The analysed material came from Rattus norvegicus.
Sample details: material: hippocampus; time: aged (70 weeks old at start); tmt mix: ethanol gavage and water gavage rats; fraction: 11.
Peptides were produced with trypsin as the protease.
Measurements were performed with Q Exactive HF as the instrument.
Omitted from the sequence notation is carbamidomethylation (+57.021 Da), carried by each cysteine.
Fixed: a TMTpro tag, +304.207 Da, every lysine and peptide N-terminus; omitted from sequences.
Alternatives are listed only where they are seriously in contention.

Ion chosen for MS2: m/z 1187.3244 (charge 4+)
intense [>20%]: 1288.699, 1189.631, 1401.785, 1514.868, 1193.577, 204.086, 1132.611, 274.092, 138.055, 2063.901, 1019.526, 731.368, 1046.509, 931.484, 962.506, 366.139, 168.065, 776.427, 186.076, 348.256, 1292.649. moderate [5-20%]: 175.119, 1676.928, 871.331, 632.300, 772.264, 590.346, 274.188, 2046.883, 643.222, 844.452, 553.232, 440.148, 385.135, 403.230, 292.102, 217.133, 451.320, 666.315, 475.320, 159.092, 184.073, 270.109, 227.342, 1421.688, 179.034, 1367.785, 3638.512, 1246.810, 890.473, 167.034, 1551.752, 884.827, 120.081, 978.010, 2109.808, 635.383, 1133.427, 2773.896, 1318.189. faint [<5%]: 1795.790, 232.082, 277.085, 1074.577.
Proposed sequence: AVDWWGLGVLLYEM(+15.99)LVGESPFPGDDEEEVFDSIVNDEVR
Confidence in the match: moderate, 80%
Could also be: AVDWWGLGVLIYEM(+15.99)LVGESPFPGDDEEEVFDSIVNDEVR [very low, 15%]
The I/L forms fit the peaks equally well.
Measured neutral mass: 4745.268 Da
What each peak is for the first candidate: 175.12 = y_1 +R, 274.19 = y_2 +V, 403.23 = y_3 +E, 632.30 = y_5 +ND, 731.37 = y_6 +V, 844.45 = y_7 +I, 931.48 = y_8 +S, 1046.51 = y_9 +D, 1193.58 = y_10 +F, 1292.65 = y_11 +V, 1421.69 = y_12 +E, 2063.90 = y_18, 475.32 = b_2 +AV, 590.35 = b_3 +D, 776.43 = b_4 +W, 962.51 = b_5 +W, 1019.53 = b_6 +G, 1132.61 = b_7 +L, 1189.63 = b_8 +G, 1288.70 = b_9 +V, 1401.79 = b_10 +L, 1514.87 = b_11 +L, 2046.88 = y_18-NH3, 348.26 = a_1, 270.11 = int(PGD), 277.09 = int(EM(+15.99)), 385.14 = int(PGDD), 440.15 = int(YEM(+15.99)), 553.23 = int(LYEM(+15.99)), 643.22 = int(PGDDEE), 120.08 = Imm-F, 159.09 = Imm-W